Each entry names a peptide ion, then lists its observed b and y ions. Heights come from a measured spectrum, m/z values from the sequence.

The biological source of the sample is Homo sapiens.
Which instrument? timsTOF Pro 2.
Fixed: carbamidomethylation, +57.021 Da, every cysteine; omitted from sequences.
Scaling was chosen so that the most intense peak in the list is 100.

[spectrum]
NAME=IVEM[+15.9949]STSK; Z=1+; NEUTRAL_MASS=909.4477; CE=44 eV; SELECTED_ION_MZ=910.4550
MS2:
213.160 54 (b2)
422.225 42 (y4)
489.238 100 (b4)
569.260 27 (y5)
698.303 42 (y6)
764.349 46 (b7)

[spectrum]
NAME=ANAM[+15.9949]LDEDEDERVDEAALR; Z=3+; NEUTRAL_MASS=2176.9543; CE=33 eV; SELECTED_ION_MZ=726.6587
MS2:
257.124 56 (b3)
404.160 75 (b4)
517.244 52 (b5)
529.783 88 (y9++)
559.320 34 (y5)
587.297 84 (y10++)
632.271 48 (b6)
651.818 95 (y11++)
709.331 77 (y12++)
773.415 17 (y7)
773.853 100 (y13++)
810.328 34 (b14++)
831.366 77 (y14++)
887.908 91 (y15++)
961.426 17 (y16++)
996.944 67 (y17++)
1002.429 34 (b18++)

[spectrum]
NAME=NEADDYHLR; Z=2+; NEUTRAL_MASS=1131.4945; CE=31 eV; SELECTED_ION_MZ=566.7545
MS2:
425.262 100 (y3)
430.157 61 (b4)
588.325 63 (y4)
703.352 92 (y5)
818.379 60 (y6)
889.416 34 (y7)

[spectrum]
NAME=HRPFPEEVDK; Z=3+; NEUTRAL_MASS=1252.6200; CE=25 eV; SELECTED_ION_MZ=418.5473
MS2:
262.140 30 (y2)
269.648 65 (b4++)
294.167 25 (b2)
318.174 30 (b5++)
358.677 47 (y6++)
361.208 46 (y3)
382.696 69 (b6++)
391.220 17 (b3)
432.211 42 (y7++)
447.217 100 (b7++)
480.737 54 (y8++)
490.251 46 (y4)
496.751 36 (b8++)
538.288 53 (b4)
554.265 45 (b9++)
558.788 42 (y9++)
619.293 97 (y5)
716.346 71 (y6)
764.384 41 (b6)
893.426 31 (b7)

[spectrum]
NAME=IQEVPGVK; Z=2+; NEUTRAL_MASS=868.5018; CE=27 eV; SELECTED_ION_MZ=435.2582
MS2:
242.150 10 (b2)
246.181 13 (y2)
303.203 7 (y3)
371.193 8 (b3)
400.255 100 (y4)
470.261 5 (b4)
499.324 24 (y5)
567.314 8 (b5)
628.366 24 (y6)
723.404 11 (b7)
756.425 11 (y7)

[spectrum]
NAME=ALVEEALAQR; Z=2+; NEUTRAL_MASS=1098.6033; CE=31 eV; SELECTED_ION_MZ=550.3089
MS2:
284.197 7 (b3)
303.178 10 (y2)
374.215 20 (y3)
413.239 9 (b4)
487.299 29 (y4)
542.282 5 (b5)
558.336 69 (y5)
613.319 5 (b6)
687.378 53 (y6)
726.403 2 (b7)
816.421 100 (y7)
915.489 38 (y8)
925.499 7 (b9)
1028.573 4 (y9)

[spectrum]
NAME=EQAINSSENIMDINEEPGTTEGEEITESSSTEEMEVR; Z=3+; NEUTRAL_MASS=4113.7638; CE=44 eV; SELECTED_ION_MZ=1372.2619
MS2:
258.108 87 (b2)
274.187 57 (y2)
329.146 40 (b3)
403.230 92 (y3)
442.230 34 (b4)
534.270 68 (y4)
556.273 34 (b5)
643.305 42 (b6)
663.313 62 (y5)
730.337 29 (b7)
749.341 64 (y13++)
792.356 57 (y6)
859.379 40 (b8)
893.403 47 (y7)
906.894 83 (y16++)
971.415 13 (y17++)
980.435 58 (y8)
1021.939 60 (y18++)
1067.467 16 (y9)
1072.463 29 (y19++)
1086.506 14 (b10)
1149.500 100 (y21++)
1154.499 13 (y10)
1214.021 34 (y22++)
1217.547 13 (b11)
1278.542 77 (y23++)
1283.542 66 (y11)
1335.564 68 (y24++)
1384.590 35 (y12)
1515.140 29 (y27++)

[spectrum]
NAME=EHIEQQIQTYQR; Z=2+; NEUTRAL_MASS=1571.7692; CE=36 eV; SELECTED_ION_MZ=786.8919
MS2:
267.109 100 (b2)
303.178 20 (y2)
380.193 100 (b3)
466.241 84 (y3)
509.235 86 (b4)
567.289 98 (y4)
637.294 43 (b5)
695.347 67 (y5)
765.353 51 (b6)
808.431 20 (y6)
878.437 84 (b7)
936.490 49 (y7)
1006.495 43 (b8)
1064.548 20 (y8)
1193.591 45 (y9)
1306.675 22 (y10)

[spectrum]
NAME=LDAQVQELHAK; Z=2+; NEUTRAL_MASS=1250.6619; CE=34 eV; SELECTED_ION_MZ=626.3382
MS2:
300.155 73 (b3)
428.214 20 (b4)
468.293 78 (y4)
597.336 19 (y5)
725.394 100 (y6)
784.384 85 (b7)
824.462 46 (y7)
952.521 41 (y8)
1034.526 20 (b9)
1138.585 42 (y10)

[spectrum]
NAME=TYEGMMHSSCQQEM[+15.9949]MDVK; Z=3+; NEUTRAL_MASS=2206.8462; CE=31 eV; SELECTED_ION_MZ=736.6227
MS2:
265.118 45 (b2)
394.161 7 (b3)
592.741 7 (y9++)
639.284 21 (y5)
656.741 20 (b11++)
748.302 64 (y12++)
768.327 10 (y6)
785.292 30 (b13++)
813.823 9 (y13++)
879.343 50 (y14++)
896.385 23 (y7)
907.854 39 (y15++)
972.375 100 (y16++)

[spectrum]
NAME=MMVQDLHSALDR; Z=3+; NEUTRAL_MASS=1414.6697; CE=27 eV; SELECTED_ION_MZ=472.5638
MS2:
263.088 31 (b2)
349.683 74 (y6++)
406.225 56 (y7++)
463.738 100 (y8++)
474.267 25 (y4)
527.767 50 (y9++)
561.299 42 (y5)
577.302 50 (y10++)
642.822 49 (y11++)
698.358 39 (y6)
811.442 23 (y7)
926.469 37 (y8)
1054.528 23 (y9)

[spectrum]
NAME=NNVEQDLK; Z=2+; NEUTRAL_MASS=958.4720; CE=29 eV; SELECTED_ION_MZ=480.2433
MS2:
229.093 73 (b2)
260.197 45 (y2)
328.162 31 (b3)
375.224 31 (y3)
503.282 8 (y4)
632.325 100 (y5)
700.290 20 (b6)
731.393 23 (y6)
813.374 13 (b7)
845.436 15 (y7)

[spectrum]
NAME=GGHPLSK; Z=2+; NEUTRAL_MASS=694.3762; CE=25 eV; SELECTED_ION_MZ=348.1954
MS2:
234.145 53 (y2)
252.109 39 (b3)
347.229 49 (y3)
349.162 21 (b4)
444.282 100 (y4)
462.246 48 (b5)
549.278 33 (b6)
581.341 19 (y5)
638.362 19 (y6)